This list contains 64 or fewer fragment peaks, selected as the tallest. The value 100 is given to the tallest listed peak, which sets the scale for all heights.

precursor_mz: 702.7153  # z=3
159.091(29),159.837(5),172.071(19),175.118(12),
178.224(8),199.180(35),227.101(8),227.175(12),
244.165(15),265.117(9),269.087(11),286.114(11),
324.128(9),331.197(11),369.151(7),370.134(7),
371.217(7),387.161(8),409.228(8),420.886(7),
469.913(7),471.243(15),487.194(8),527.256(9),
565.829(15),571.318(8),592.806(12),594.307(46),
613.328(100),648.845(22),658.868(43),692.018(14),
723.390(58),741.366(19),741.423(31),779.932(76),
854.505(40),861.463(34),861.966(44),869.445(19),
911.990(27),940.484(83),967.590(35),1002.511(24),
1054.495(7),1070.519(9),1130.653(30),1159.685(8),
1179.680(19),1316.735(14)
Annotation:
* 175.118 = y1
* 409.228 = y3
* 594.307 = y6
* 869.445 = y16^2
* 940.484 = y18^2
* 227.175 = b2
* 1179.680 = b12
* 199.180 = a2
* 159.091 = W immonium
Interpretation: LIAAGLRDQIGAWFGGAPHR (90%)
Mods: none
Cleavages seen: 6 of 19
Organism: Mycolicibacterium smegmatis
Order taken from the database: G5-A12, W13-F14, G15-A17, P18-H19

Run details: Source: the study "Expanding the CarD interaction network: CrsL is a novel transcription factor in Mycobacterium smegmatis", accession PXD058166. The biological source of the sample is Mycolicibacterium smegmatis. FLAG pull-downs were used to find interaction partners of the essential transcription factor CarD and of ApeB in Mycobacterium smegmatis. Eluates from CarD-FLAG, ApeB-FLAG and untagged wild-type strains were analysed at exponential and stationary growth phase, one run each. Proteins were proteolysed with trypsin. The instrument was Orbitrap Fusion Lumos, and the fragmentation method was HCD.